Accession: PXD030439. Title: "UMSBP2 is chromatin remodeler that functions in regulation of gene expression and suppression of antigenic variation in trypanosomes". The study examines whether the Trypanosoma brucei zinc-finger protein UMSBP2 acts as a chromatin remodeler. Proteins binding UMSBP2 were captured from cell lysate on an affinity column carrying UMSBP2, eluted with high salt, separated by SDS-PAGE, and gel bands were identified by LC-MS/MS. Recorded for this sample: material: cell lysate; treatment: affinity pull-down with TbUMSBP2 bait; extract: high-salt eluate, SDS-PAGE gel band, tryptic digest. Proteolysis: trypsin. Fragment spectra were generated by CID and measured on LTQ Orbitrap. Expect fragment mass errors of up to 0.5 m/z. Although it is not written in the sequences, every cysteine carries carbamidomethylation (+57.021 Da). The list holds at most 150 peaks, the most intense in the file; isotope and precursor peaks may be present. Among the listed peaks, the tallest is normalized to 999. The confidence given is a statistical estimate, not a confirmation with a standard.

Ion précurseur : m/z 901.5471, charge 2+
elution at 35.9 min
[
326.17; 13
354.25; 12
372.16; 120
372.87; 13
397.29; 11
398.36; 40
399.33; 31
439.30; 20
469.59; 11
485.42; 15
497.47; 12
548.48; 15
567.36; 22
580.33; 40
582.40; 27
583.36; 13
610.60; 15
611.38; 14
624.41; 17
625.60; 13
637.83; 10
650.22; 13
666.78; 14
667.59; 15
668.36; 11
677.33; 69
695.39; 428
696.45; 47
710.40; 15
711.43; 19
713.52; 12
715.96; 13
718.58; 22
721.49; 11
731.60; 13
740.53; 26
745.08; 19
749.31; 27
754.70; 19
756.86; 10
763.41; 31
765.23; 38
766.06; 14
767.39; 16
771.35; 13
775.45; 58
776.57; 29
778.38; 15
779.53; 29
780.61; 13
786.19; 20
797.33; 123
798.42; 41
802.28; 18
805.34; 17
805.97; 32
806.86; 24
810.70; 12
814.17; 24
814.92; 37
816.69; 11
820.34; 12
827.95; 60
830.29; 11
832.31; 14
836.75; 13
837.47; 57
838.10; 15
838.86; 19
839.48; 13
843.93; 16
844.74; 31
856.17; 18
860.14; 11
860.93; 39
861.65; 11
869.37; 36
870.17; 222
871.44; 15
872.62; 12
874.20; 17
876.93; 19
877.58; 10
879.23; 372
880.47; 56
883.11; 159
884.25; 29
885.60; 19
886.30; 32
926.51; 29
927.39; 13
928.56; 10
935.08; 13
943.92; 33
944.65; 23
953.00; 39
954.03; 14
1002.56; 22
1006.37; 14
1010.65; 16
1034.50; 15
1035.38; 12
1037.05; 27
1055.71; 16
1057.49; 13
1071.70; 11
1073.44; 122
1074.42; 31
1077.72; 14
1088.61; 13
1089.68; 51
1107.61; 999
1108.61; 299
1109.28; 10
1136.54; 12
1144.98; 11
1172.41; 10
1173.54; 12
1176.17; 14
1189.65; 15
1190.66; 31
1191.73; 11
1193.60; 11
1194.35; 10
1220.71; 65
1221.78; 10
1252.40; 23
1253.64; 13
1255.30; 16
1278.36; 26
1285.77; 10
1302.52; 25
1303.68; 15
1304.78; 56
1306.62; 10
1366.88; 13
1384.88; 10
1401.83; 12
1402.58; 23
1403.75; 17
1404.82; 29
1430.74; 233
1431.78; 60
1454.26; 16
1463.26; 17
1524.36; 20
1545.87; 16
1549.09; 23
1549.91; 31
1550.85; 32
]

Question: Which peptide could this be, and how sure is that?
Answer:
1. AGKDPLIPISVTIVGPPK | 99%

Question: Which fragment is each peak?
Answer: 372.16 b4; 582.40 b6; 583.36 b6 iso1; 677.33 b7-18; 695.39 b7; 696.45 b7 iso1; 775.45 b8-17; 776.57 b8-17 iso1; 837.47 y16^2+; 1089.68 y11-18; 1107.61 y11; 1108.61 y11 iso1; 1220.71 y12; 1221.78 y12 iso1; 1404.82 b14; 1430.74 y14; 1431.78 y14 iso1

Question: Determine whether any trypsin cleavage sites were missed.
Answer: 1 left uncut: after K3.

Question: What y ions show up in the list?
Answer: y11, y12, y14 and y16.

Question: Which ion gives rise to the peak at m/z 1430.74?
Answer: That's y14 at m/z 1430.74, in other words the last 14 residues (PLIPISVTIVGPPK), charge 1+.